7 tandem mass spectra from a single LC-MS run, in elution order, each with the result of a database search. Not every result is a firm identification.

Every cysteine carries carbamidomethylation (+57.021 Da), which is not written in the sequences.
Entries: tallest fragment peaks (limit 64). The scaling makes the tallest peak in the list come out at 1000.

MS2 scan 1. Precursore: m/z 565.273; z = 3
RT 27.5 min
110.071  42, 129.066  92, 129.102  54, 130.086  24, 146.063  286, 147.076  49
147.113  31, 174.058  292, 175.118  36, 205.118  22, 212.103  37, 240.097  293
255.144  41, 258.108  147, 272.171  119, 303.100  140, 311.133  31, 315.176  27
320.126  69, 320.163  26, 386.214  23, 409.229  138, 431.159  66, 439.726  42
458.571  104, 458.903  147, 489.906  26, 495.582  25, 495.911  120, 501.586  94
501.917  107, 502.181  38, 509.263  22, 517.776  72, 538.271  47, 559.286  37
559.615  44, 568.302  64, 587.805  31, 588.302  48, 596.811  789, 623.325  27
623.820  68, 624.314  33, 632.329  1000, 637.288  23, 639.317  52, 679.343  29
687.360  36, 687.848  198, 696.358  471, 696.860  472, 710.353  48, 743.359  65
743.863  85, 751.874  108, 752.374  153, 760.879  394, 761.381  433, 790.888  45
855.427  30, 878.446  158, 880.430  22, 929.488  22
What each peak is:
  175.118 y1
  272.171 y2
  409.229 y3
  205.118 y3^2
  538.271 y4
  639.317 y5
  320.163 y5^2
  710.353 y6
  878.446 y8
  439.726 y8^2
  517.776 y9^2
  568.302 y10^2
  596.811 y11^2
  632.329 y12^2
  696.358 y13^2
  760.879 y14^2
  174.058 b1
  303.100 b2
  431.159 b3
  255.144 y2-17
  509.263 y9-17^2
  587.805 y11-18^2
  588.302 y11-17^2
  623.325 y12-18^2
  623.820 y12-17^2
  687.360 y13-18^2
  687.848 y13-17^2
  751.874 y14-18^2
  752.374 y14-17^2
  146.063 a1
  129.066 AG internal
  240.097 EQ-18 internal
  258.108 EQ internal
  315.176 GTR internal
  386.214 AGTR internal
  110.071 imm. H
  696.860 y13^2 M+1
  761.381 y14^2 M+1
Peptide call: (ac)-MEQAGTRPAATEHPR (firm, 99%)

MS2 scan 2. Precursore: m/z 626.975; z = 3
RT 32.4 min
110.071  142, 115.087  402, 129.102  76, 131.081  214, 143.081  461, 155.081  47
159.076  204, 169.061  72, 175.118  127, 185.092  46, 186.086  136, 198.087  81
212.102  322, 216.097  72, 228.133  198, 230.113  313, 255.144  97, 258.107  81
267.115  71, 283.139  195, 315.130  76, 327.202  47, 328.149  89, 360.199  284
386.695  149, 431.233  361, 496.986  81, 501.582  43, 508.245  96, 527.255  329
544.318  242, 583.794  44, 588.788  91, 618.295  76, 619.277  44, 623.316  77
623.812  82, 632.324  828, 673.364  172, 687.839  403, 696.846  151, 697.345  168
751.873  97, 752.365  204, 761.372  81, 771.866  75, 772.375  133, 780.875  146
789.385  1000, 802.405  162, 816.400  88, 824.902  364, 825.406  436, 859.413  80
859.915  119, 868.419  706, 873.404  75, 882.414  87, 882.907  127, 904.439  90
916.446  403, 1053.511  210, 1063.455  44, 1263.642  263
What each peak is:
  175.118 y1
  360.199 y4
  431.233 y5
  544.318 y6
  673.364 y7
  802.405 y8
  916.446 y9
  1053.511 y10
  527.255 y10^2
  583.794 y11^2
  1263.642 y12
  632.324 y12^2
  696.846 y13^2
  789.385 y15^2
  824.902 y16^2
  868.419 y17^2
  143.081 b2
  230.113 b3
  825.406 b9
  623.316 y12-18^2
  623.812 y12-17^2
  687.839 y13-18^2
  751.873 y14-18^2
  752.365 y14-17^2
  780.875 y15-17^2
  859.413 y17-18^2
  212.102 b3-18
  283.139 b4-18
  115.087 a2
  131.081 AS-28 internal
  159.076 AS internal
  186.086 GQ internal
  198.087 SAG-18 internal
  216.097 SAG internal
  258.107 QE internal
  315.130 GQE internal
  110.071 imm. H
  697.345 y13^2 M+1
  859.915 y17-18^2 M+1
Peptide call: AASAGQEPLHNEELAGAGR at M+1 (good, 90%)

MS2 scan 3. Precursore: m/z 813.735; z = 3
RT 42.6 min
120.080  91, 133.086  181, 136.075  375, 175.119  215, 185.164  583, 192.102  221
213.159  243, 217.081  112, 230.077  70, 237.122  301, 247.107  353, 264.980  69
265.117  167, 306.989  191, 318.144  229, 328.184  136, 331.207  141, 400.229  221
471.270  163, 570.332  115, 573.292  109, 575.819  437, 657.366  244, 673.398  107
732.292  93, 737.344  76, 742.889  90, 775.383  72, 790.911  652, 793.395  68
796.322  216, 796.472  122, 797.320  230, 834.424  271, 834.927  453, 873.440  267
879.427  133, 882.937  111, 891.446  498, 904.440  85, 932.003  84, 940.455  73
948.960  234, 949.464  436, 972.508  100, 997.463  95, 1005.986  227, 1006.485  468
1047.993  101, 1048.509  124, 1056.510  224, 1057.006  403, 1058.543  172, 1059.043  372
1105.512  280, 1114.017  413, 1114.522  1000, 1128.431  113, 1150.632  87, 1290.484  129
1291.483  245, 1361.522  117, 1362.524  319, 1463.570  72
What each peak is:
  175.119 y1
  1150.632 y9
  575.819 y9^2
  790.911 y13^2
  834.424 y14^2
  891.446 y15^2
  948.960 y16^2
  1005.986 y17^2
  1056.510 y18^2
  1114.017 y19^2
  213.159 b2
  328.184 b3
  882.937 y15-17^2
  940.455 y16-17^2
  997.463 y17-17^2
  1047.993 y18-17^2
  1105.512 y19-17^2
  185.164 a2
  120.080 imm. F
  136.075 imm. Y
  834.927 y14^2 M+1
  949.464 y16^2 M+1
  1006.485 y17^2 M+1
  1057.006 y18^2 M+1
  1114.522 y19^2 M+1
Peptide call: VLDTNDNSPAFDQSTYRVQLR (good, 90%)

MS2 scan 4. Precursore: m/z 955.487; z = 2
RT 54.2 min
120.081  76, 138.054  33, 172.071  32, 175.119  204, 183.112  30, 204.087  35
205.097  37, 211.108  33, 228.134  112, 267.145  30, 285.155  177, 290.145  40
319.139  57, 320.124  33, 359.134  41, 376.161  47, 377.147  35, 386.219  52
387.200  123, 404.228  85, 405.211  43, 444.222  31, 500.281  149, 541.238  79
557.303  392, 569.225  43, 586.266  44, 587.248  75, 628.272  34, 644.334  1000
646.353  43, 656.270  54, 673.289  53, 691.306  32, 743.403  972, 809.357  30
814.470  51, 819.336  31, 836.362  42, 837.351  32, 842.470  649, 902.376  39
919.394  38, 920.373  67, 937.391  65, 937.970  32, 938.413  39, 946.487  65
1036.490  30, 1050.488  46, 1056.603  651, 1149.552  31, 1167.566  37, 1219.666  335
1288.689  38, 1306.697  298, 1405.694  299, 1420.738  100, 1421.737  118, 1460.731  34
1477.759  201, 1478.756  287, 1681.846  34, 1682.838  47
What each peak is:
  175.119 y1
  290.145 y2
  500.281 y4
  557.303 y5
  644.334 y6
  743.403 y7
  842.470 y8
  1056.603 y10
  1219.666 y11
  1306.697 y12
  1421.737 y13
  1478.756 y14
  1682.838 y16
  228.134 b2
  285.155 b3
  691.306 b7
  1167.566 b11
  1288.689 y12-18
  1460.731 y14-18
  211.108 b2-17
  267.145 b3-18
  586.266 b6-18
  587.248 b6-17
  673.289 b7-18
  836.362 b8-18
  1050.488 b10-18
  1149.552 b11-18
  946.487 parent-18^2
  172.071 NG internal
  205.097 GF internal
  319.139 NGF internal
  320.124 FGN(deam) internal
  376.161 NGFG internal
  377.147 GFGN(deam) internal
  120.081 imm. F
Peptide call: LNGFGN(deam)SYTLVVSGPLDR (firm, 99%)

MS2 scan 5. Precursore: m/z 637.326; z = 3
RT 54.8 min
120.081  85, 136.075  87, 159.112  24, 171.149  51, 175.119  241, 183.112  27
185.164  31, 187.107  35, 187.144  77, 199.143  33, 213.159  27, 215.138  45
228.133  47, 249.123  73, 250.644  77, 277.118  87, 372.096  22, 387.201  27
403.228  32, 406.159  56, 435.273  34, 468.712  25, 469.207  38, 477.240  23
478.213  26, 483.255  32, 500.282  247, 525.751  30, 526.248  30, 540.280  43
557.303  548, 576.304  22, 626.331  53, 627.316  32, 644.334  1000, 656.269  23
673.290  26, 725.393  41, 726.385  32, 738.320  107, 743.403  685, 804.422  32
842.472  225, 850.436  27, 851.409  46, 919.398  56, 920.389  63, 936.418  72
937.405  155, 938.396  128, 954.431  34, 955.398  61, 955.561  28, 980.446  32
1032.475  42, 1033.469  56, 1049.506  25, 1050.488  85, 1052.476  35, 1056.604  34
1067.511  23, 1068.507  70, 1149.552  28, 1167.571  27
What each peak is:
  175.119 y1
  403.228 y3
  500.282 y4
  250.644 y4^2
  557.303 y5
  644.334 y6
  743.403 y7
  842.472 y8
  955.561 y9
  1056.604 y10
  228.133 b2
  1068.507 b10
  1167.571 b11
  483.255 y4-17
  540.280 y5-17
  626.331 y6-18
  725.393 y7-18
  673.290 b7-18
  937.405 b9-18
  938.396 b9-17
  1050.488 b10-18
  1149.552 b11-18
  159.112 VS-28 internal
  171.149 VV-28 internal
  185.164 LV-28 internal
  187.107 VS internal
  187.144 TL-28 internal
  199.143 VV internal
  213.159 LV internal
  215.138 TL internal
  120.081 imm. F
  136.075 imm. Y
Peptide call: LNGFGN(deam)SYTLVVSGPLDR (fair, 70%) or LN(deam)GFGNSYTLVVSGPLDR (speculative, 25%)

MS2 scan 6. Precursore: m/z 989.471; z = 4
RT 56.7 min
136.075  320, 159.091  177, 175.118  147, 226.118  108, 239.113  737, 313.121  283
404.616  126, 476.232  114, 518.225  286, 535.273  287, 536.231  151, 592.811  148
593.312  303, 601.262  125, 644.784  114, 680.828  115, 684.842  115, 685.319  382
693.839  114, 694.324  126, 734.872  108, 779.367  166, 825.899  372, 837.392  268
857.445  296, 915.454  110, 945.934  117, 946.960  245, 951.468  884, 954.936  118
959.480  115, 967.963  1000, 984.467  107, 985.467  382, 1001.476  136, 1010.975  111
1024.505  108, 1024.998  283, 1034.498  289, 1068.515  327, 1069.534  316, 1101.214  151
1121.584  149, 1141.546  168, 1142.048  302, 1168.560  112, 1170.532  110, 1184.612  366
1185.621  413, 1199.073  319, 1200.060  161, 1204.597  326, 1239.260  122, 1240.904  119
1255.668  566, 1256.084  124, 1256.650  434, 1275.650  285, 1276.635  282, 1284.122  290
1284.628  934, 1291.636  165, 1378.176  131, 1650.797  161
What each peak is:
  175.118 y1
  951.468 y8
  476.232 y8^2
  1121.584 y10
  1284.628 y11
  967.963 y17^2
  1024.505 y18^2
  1141.546 y20^2
  1199.073 y21^2
  1284.122 y23^2
  1239.260 y34^3
  239.113 b2
  601.262 b11^2
  644.784 b12^2
  694.324 b13^2
  779.367 b15^2
  837.392 y7-17
  685.319 b13-18^2
  1001.476 b19-18^2
  136.075 imm. Y
  1024.998 y18^2 M+1
  1142.048 y20^2 M+1
Peptide call: THSDSKPYGPMSVGLDFSLPGMEHVYGIPEHADNLR at M+1 (good, 90%)

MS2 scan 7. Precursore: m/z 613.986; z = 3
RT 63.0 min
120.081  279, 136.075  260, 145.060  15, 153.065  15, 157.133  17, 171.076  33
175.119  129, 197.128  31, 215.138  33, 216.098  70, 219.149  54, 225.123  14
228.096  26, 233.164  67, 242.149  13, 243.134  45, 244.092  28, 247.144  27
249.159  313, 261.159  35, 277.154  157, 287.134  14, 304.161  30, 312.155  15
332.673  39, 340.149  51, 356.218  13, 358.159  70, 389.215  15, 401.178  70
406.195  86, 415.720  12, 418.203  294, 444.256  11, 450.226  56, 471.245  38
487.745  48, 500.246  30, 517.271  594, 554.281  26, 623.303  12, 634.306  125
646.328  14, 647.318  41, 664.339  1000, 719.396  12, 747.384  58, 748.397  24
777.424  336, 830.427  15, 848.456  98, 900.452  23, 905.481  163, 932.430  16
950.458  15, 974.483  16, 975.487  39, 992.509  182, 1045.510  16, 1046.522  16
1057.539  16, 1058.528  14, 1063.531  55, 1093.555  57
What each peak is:
  175.119 y1
  304.161 y2
  418.203 y3
  517.271 y4
  664.339 y5
  332.673 y5^2
  777.424 y6
  389.215 y6^2
  905.481 y8
  1093.555 y10
  277.154 b2
  406.195 b3
  634.306 b5
  747.384 b6
  1063.531 b10
  287.134 y2-17
  401.178 y3-17
  500.246 y4-17
  646.328 y5-18
  647.318 y5-17
  975.487 y9-17
  830.427 b7-18
  974.483 b9-18
  1045.510 b10-18
  249.159 a2
  719.396 a6
  145.060 SG internal
  197.128 LT-18 internal
  215.138 LT internal
  216.098 SGA internal
  219.149 FV-28 internal
  225.123 LE-18 internal
  233.164 LF-28 internal
  242.149 GAL internal
  243.134 LE internal
  244.092 NE internal
  247.144 FV internal
  261.159 LF internal
  340.149 ELD-18 internal
  356.218 LEL internal
  358.159 ELD internal
  471.245 LELD internal
  120.081 imm. F
  136.075 imm. Y
  1046.522 b10-18 M+1
Peptide call: YLELDLTSGALFVNER (firm, 99%)

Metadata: The sample was obtained from Homo sapiens. The protein sample was treated with trypsin for digestion. Ion dissociation was performed by HCD.